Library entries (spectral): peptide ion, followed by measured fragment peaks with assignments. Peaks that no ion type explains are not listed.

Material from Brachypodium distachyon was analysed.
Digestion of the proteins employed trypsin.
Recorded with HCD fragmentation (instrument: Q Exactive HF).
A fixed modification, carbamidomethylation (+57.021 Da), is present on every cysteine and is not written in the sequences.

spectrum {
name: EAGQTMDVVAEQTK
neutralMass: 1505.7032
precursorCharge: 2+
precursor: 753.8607
|mz|norm. int.|label|
|---|---|---|
|129.102|66|y1-H2O|
|130.086|23|y1-NH3|
|147.113|41|y1|
|173.092|45|a2|
|183.076|46|b2-H2O|
|201.087|36|b2|
|248.161|99|y2|
|257.125|57|AGQ internal|
|358.210|18|y3-H2O|
|359.192|18|y3-NH3|
|368.156|27|b4-H2O|
|376.220|20|y3|
|469.203|40|b5-H2O|
|505.260|39|y4|
|576.301|100|y5|
|675.372|55|y6|
|774.438|31|y7|
|889.465|73|y8|
|1020.506|56|y9|
|1121.549|61|y10|
}
Assignment confidence: confident

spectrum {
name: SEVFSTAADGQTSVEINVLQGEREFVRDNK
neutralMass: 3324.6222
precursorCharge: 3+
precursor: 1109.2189
|mz|norm. int.|label|
|---|---|---|
|120.081|20|F immonium|
|129.102|26|y1-H2O|
|130.086|8|y1-NH3|
|147.113|13|y1|
|189.086|14|a2|
|217.082|100|b2|
|219.149|11|VF-CO internal|
|235.107|7|FS internal|
|247.144|11|VF internal|
|261.155|9|y2|
|288.157|7|a3|
|298.140|8|b3-H2O|
|316.150|70|b3|
|341.218|13|VLQ internal|
|463.218|16|b4|
|633.285|8|b6-H2O|
|704.319|9|b7-H2O|
|852.441|9|y14^2|
|908.981|7|y15^2|
|909.477|14|y15^2+i|
|973.496|10|y16^2|
|1045.538|7|y8-H2O|
|1066.546|12|y18^2|
|1117.073|18|y19^2|
|1209.623|48|y21^2|
|1267.138|31|y22^2|
|1294.137|11|y23-NH3^2|
|1302.665|46|y23^2|
|1329.656|8|y24-NH3^2|
|1338.180|26|y24^2|
|1380.190|8|y25-NH3^2|
|1388.719|20|y25^2|
|1389.193|31|b26-NH3^2|
|1423.203|8|y26-H2O^2|
|1505.730|13|y27^2|
}
Assignment confidence: confident